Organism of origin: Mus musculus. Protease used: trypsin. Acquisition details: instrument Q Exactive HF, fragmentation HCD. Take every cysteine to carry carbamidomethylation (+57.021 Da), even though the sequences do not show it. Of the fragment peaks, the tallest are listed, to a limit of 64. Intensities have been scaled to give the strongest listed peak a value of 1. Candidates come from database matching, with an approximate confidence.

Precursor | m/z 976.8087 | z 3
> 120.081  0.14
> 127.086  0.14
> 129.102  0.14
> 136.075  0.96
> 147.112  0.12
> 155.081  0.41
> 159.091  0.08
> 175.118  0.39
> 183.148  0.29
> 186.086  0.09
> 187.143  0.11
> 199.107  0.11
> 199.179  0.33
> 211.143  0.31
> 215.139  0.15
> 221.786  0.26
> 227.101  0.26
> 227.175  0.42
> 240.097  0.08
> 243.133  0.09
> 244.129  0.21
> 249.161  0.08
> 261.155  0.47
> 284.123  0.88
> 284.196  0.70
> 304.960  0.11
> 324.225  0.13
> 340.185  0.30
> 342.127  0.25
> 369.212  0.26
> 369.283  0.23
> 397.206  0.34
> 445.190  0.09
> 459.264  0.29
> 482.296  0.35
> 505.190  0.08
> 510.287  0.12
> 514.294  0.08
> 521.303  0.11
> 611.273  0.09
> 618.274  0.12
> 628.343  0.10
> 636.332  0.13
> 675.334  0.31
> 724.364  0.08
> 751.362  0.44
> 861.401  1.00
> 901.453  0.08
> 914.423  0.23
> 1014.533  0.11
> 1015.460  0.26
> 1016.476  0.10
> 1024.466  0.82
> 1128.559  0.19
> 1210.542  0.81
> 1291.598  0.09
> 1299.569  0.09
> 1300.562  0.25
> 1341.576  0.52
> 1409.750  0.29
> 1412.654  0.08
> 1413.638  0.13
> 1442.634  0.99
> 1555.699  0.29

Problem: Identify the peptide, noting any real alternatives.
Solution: LLGLPEDYLYGQSTSYLTYN(deam)DFINK
Posterior probability: 0.99

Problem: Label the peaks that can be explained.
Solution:
- imm. F, 120.081
- y1-H2O, 129.102
- imm. Y, 136.075
- y1, 147.112
- a2, 199.179
- b2, 227.175
- y2-NH3, 244.129
- y2, 261.155
- b3, 284.196
- int(LPE), 340.185
- int(PED), 342.127
- int(GLPE), 397.206
- int(PEDY), 505.190
- y4, 521.303
- int(PEDYL), 618.274
- y5, 636.332
- y6, 751.362
- b8, 901.453
- y7, 914.423
- b9, 1014.533
- y8, 1015.460
- y9, 1128.559
- y10, 1291.598

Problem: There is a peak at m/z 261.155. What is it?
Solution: The peak at m/z 261.155 comes from y2, that is, the last 2 residues (NK), charge 1+.

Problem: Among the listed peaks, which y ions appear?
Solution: y1, y2, y4, y5, y6, y7, y8, y9 and y10.

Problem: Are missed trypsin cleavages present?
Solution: No missed cleavages.

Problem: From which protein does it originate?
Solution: DNA topoisomerase 2-alpha (Top2a, Q01320), residues 676 to 700.